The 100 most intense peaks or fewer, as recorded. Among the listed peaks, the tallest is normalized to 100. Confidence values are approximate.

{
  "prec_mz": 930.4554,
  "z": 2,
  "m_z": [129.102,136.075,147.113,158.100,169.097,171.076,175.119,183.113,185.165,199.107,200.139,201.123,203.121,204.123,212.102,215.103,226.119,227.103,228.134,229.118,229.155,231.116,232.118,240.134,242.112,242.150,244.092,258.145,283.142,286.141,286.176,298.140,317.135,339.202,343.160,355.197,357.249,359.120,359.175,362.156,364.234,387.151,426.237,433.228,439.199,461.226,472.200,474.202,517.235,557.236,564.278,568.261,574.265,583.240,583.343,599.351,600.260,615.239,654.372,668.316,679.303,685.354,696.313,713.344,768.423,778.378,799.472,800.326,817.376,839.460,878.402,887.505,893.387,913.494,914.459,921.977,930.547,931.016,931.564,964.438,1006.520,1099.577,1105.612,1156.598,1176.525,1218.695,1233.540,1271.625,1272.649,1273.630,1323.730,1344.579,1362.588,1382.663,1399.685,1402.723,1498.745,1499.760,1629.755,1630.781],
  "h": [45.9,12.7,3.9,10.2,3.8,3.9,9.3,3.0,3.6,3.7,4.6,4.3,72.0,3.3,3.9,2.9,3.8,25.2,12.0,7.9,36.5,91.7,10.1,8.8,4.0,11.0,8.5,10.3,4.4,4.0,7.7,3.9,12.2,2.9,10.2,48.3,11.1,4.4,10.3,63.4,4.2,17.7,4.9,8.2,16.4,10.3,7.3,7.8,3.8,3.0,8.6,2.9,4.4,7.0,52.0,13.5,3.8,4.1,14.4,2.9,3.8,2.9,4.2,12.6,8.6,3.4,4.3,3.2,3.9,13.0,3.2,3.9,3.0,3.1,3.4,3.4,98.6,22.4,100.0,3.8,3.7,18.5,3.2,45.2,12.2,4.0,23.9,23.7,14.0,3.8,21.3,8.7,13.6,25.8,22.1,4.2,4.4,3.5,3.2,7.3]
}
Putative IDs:
1. MVMVQDGPYANAPEKPL (0.99)
Mods: none
Chemical formula: C82H130N20O25S2
Theoretical neutral mass: 1858.8957 Da
Precursor error: +0.3 ppm
Share of listed intensity explained: 51%
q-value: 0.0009
Peptide ends: one end was not made by the enzyme
Assignments: 229.155 y(2), 357.249 y(3), 583.343 y(5), 768.423 y(7), 839.460 y(8), 1099.577 y(10), 1156.598 y(11), 1271.625 y(12), 1399.685 y(13), 1498.745 y(14), 231.116 b(2), 362.156 b(3), 461.226 b(4), 1382.663 y(13)-NH3, 203.121 a(2), 433.228 a(4), 169.097 internal AP, 199.107 internal PE-CO, 200.139 internal VQ-CO, 227.103 internal PE, 228.134 internal VQ, 240.134 internal EK-H2O, 244.092 internal QD, 258.145 internal EK, 298.140 internal APE, 343.160 internal VQD, 355.197 internal PEK, 359.175 internal MVQ, 426.237 internal APEK, 474.202 internal MVQD, 136.075 Y immonium, 204.123 a(2) M+1, 232.118 b(2) M+1, 1499.760 y(14) M+1

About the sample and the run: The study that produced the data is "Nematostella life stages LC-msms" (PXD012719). The biological source of the sample is Nematostella vectensis. The enzyme used for digestion was trypsin. What were the spectra measured on? Q Exactive. The peak lists were processed by MaxQuant, which moves fragments of known charge to their 1+ m/z.